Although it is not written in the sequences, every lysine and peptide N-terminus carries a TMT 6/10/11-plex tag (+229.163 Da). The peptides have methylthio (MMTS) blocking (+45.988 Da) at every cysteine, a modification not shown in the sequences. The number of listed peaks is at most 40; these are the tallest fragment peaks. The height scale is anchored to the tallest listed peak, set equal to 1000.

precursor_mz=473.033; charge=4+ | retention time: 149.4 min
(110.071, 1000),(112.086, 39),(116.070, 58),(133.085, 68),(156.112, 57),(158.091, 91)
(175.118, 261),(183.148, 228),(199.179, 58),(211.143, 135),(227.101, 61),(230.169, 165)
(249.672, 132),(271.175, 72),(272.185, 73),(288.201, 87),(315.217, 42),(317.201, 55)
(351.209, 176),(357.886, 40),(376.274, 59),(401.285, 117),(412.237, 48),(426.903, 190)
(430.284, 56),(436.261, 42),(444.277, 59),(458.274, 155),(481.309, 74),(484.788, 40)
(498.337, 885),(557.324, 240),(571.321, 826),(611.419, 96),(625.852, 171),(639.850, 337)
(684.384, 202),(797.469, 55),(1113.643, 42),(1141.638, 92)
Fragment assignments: imm. H at 110.071, imm. R-NH3 at 112.086, y1-NH3 at 158.091, y1 at 175.118, int LP-CO at 183.148, int LP at 211.143, int PE at 227.101, tag ion at 230.169, y4++ at 249.672, y2-NH3 at 271.175, y2 at 288.201, b1 at 317.201, b4++ at 351.209, y3 at 401.285, b9+++ at 426.903, b2 at 430.284, b6++ at 458.274, y4-NH3 at 481.309, y4 at 498.337, b8++ at 571.321, y5 at 611.419, b9++ at 639.850, b4-NH3 at 684.384, b5-NH3 at 797.469, a8 at 1113.643, b8 at 1141.638
Top candidate: SLRDLTPEHLPLLR
Confidence: 0.99
Modifications: only the fixed ones
Bonds covered: 10 of 13
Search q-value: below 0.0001

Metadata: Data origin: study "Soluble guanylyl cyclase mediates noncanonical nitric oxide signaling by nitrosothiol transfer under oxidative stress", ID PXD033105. Species in the dataset: Mus musculus and Rattus norvegicus. Peptides were generated by digestion with trypsin. The instrument used was Q Exactive HF.